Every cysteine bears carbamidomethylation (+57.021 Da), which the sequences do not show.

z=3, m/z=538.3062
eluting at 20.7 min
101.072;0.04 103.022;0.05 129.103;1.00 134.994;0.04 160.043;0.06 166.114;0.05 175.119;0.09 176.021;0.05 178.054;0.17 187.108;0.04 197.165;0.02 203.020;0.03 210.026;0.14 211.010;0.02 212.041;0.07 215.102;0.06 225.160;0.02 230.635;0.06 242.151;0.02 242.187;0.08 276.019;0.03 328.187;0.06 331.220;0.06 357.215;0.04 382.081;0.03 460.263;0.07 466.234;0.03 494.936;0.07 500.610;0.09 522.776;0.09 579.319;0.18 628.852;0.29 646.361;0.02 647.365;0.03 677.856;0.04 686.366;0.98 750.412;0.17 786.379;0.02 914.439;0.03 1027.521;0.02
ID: none found
Measured neutral mass: 1611.897 Da

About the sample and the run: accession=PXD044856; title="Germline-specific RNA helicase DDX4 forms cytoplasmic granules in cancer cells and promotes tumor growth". Sampled organism(s): Homo sapiens. Conditions of this sample: treatment: anti-DDX4 immunoprecipitation; extract: immunoprecipitate. Digested with trypsin. The instrument was LTQ Orbitrap Elite, and the fragmentation method was HCD.